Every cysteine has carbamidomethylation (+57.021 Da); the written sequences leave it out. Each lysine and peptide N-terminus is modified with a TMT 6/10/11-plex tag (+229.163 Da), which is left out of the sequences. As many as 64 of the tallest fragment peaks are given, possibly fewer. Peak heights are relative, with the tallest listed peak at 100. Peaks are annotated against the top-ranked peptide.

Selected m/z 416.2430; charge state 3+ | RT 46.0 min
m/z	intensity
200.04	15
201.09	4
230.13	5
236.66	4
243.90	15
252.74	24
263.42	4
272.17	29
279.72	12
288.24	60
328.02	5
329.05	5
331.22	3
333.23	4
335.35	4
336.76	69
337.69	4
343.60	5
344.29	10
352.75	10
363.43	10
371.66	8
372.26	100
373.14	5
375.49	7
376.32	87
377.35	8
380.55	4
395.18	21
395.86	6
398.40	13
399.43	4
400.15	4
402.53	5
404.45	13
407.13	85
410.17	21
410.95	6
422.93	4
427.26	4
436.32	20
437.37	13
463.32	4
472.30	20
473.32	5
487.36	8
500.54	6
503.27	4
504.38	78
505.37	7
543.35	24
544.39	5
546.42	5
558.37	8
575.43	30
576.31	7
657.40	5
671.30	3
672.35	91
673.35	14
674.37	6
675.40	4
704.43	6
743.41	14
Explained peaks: 376.32 (y1 +K) | 504.38 (y2 +Q) | 252.74 (y2(2+)) | 575.43 (y3 +A) | 288.24 (y3(2+)) | 704.43 (y4 +E) | 352.75 (y4(2+)) | 344.29 (b1 +N) | 472.30 (b2 +Q) | 543.35 (b3 +A) | 272.17 (b3(2+)) | 672.35 (b4 +E) | 336.76 (b4(2+)) | 743.41 (b5 +A) | 372.26 (b5(2+)) | 436.32 (b6(2+) +Q) | 487.36 (y2-NH3) | 558.37 (y3-NH3) | 363.43 (b5-H2O(2+)) | 377.35 (y1+i) | 473.32 (b2+i) | 505.37 (y2+i) | 544.39 (b3+i) | 576.31 (y3+i) | 673.35 (b4+i)
Top candidate: NQAEAQK (0.99)
Elemental formula: C47[13C]8H93N13[15N]2O17
Precursor mass error: -0.9 ppm
Matched intensity: 68%
Bonds covered: 6 of 6
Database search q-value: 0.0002
From protein: Nectin-2 (NECTIN2, Q92692)
Location: 164-170
Taxon: Homo sapiens
Neutral mass: 1245.707 Da

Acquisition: The specimen is from Homo sapiens. Digested with trypsin. Which instrument and fragmentation? Orbitrap Fusion and CID. Fragment masses are of low resolution, good to about 0.5 m/z.